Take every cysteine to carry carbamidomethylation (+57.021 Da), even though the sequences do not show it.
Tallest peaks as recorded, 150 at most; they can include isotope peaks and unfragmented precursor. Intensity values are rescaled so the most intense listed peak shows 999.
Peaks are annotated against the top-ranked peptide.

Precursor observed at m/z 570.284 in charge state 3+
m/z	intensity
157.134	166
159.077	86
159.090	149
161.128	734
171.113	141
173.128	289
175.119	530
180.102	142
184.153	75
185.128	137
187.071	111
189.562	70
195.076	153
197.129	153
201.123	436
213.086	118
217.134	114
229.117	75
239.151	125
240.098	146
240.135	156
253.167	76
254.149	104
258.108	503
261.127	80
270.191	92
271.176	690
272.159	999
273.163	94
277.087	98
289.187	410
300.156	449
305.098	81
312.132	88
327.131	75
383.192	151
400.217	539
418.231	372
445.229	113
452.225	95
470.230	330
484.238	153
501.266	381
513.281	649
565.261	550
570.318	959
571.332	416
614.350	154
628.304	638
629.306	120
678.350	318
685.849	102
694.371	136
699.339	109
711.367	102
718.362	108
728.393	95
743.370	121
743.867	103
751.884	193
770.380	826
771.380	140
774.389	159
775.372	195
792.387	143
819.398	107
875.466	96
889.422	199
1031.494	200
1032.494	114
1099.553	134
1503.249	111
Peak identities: none made
Best hit: not identified

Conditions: Organism of origin: Mus musculus. The study built a mouse with a hemagglutinin (HA) tag inserted specifically into the short dystrophin product Dp71, to follow native Dp71 expression in the brain. Anti-HA pull-downs were used to find Dp71 binding partners in synaptic and glial complexes. The one run deposited comes from the tag-insertion (transgenic) mouse. The digesting enzyme was trypsin. Note that the data were acquired on Q Exactive with HCD fragmentation.